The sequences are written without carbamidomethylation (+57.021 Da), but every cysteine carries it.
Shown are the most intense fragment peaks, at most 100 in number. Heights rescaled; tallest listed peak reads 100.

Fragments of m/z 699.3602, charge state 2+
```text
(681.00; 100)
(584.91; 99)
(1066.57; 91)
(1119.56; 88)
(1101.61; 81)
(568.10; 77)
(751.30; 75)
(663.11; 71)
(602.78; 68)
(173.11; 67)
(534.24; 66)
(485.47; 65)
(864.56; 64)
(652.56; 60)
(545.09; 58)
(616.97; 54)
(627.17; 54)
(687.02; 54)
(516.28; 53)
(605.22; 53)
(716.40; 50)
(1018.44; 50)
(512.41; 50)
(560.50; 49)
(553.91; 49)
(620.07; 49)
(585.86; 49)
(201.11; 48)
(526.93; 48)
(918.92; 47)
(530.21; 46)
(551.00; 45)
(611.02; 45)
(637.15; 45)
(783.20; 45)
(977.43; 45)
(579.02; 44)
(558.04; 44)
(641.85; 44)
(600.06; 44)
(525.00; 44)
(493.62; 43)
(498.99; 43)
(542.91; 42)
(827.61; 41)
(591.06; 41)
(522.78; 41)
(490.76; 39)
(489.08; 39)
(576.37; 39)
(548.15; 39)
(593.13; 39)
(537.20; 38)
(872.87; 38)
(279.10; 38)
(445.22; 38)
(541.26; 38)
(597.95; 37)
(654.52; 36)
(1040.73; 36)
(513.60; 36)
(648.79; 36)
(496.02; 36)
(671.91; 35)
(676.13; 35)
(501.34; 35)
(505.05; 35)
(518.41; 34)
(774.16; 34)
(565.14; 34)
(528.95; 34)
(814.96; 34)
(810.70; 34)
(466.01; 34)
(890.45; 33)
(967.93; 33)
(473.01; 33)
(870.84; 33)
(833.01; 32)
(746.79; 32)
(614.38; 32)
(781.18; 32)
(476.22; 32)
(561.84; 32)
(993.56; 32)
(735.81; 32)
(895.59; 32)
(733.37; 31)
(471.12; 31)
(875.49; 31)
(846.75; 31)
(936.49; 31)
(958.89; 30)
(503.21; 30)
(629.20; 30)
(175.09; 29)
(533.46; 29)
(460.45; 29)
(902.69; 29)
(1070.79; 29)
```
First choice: SLMW[Oxidation]INKETFL
Estimated confidence: 0.55
Alternatives: SLM[Oxidation]WINKETFL, probability 0.45
Taxon: Pogona vitticeps
Measured neutral mass: 1396.706 Da
Interpreted peaks (top candidate): 173.11 (a2), 201.11 (b2), 279.10 (y2), 516.28 (b4-H2O), 534.24 (b4), 629.20 (b5-H2O), 751.30 (y6), 864.56 (y7), 1018.44 (b8), 1066.57 (y8), 1119.56 (b9)

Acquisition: Material from Pogona vitticeps was analysed. Tissue homogenized in RIPA buffer with protease inhibitors, trypsin digestion, nanoLC C18 60 min gradient, Orbitrap Fusion Lumos positive DDA, HCD with ion-trap MS2, label-free quantification, Mascot search. Proteins were digested with trypsin. The measurements were made on Orbitrap Fusion Lumos. The fragment scans are low resolution (about ±0.5 m/z).